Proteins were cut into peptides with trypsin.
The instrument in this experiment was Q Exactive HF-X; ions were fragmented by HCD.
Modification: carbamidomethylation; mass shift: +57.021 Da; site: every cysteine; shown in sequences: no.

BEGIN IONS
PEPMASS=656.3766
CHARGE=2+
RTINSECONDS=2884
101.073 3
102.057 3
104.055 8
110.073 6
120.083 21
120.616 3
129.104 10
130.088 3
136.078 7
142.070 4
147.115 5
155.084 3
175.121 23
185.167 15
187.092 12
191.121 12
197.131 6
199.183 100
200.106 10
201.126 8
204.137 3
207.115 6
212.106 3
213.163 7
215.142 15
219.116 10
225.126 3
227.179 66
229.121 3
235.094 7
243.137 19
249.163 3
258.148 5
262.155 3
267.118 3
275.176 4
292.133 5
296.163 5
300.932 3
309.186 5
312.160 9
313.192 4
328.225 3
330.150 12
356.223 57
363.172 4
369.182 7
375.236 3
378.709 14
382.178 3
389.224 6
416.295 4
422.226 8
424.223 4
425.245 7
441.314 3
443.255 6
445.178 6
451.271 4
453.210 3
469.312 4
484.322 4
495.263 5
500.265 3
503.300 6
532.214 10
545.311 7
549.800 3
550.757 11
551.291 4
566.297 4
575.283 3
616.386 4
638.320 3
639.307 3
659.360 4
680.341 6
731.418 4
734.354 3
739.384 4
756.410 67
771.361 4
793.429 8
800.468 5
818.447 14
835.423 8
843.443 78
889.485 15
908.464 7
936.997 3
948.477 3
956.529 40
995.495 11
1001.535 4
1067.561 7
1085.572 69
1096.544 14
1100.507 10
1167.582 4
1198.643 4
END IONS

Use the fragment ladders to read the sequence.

A precursor at m/z 656.3766 with charge 2+ means a neutral mass of 1310.739 Da.

Start at 19.018 (water plus a proton) and follow the y series from the C-terminus:
y1 175.121: +156.103 = R
y? 545.311: +370.190 = residues left unassigned
y? 659.360: +114.049 = N
y? 756.410: +97.050 = P
y? 843.443: +87.033 = S
y? 956.529: +113.086 = L/I
y? 1085.572: +129.043 = E
MH+ exceeds the last y ion by 226.17, corresponding to a gap consistent with L/I + L/I

b ladder, read from the N-terminal end, beginning with a proton (1.007):
b2 227.179: +226.172 = a gap consistent with L/I + L/I
b3 356.223: +129.044 = E
b4 469.312: +113.089 = L/I

What the steps support is (226.172 Da)ELSPN(370.190 Da)R; they leave the rest open. Any L could be I.

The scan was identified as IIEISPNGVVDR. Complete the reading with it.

226.172 = II (calculated 226.168)
370.190 = GVVD (calculated 370.185)
Total: 1310.719 Da calculated, 1310.739 Da from the precursor.

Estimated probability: 0.99
Interpreted peaks:
102.057 E immonium
175.121 y1
199.183 a2
201.126 int IS
212.106 int PN
215.142 int IE-CO
225.126 int IE-H2O
227.179 b2
243.137 int IE
328.225 a3
356.223 b3
378.709 y7 2+
422.226 y8 2+
441.314 a4
443.255 int IEIS
469.312 b4
545.311 y5
659.360 y6
739.384 y7-NH3
756.410 y7
843.443 y8
956.529 y9
1067.561 y10-H2O
1085.572 y10